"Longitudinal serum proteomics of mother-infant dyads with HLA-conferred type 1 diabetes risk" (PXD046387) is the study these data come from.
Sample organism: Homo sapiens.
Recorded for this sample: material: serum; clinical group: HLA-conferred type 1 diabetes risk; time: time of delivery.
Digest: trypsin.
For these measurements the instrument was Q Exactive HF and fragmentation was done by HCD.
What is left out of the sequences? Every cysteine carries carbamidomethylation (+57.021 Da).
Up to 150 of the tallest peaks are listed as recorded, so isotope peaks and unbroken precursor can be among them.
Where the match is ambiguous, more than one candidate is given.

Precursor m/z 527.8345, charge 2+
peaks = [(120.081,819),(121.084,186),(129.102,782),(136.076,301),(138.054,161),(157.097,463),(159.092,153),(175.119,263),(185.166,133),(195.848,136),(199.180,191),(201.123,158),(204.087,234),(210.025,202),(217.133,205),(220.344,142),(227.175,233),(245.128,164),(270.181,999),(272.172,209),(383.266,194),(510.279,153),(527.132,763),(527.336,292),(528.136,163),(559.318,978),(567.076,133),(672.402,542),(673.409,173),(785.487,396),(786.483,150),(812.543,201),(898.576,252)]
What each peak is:
175.12,y1 +R
559.32,y5
672.40,y6 +L
785.49,y7 +I
898.58,y8 +L
157.10,b1 +[+43.0058]-I
270.18,b2 +L
383.27,b3 +I
129.10,a1
199.18,internal LI-CO
201.12,internal VT
227.18,internal LI
673.41,y6 isotope
First choice: [+43.0058]-ILILPSVTR
Chance of being right: 0.90
Elemental formula: C48H87N13O13
Mass error: -0.2 ppm
Cleavages seen: 5 of 8
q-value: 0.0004
Residues whose order the peaks leave open: P5-T8